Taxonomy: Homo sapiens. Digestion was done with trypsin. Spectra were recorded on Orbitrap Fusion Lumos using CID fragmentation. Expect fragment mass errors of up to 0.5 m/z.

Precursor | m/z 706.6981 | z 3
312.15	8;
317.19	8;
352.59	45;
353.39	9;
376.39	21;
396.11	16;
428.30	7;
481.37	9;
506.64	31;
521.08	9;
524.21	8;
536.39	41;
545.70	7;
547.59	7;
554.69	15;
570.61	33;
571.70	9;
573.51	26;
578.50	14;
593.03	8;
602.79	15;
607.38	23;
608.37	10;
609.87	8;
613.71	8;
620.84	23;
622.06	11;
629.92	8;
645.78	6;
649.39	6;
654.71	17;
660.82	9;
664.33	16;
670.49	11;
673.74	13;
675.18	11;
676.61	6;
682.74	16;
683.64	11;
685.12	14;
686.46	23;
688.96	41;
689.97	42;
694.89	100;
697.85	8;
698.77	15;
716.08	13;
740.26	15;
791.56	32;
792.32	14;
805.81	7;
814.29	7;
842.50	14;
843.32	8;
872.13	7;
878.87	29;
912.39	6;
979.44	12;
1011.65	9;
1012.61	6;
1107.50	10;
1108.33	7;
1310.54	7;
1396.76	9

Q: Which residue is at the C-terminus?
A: Lysine [K].

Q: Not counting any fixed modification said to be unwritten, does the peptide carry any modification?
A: Yes. To be listed: carbamidomethylation on C17 and a TMT 6/10/11-plex tag on K18.

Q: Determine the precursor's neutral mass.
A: In daltons, 2117.072, from (m/z − 1.00728) × 3.

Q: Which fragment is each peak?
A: y1 at 376.39, b8²⁺ at 428.30, b10²⁺ at 506.64, y2 at 536.39, b11²⁺ at 570.61, y3 at 607.38, y3 13C at 608.37, b12²⁺ at 620.84, b13²⁺ at 664.33, y4-H2O at 686.46, y12²⁺ at 740.26, y5 at 791.56, b17²⁺ at 872.13, b10 at 1011.65, b10 13C at 1012.61, b14-H2O at 1396.76

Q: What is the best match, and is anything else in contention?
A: RGPEVTSQGVQTSSPAC(+57.02)K(+229.16), secure, 99%

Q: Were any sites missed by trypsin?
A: 1 left uncut: after R1.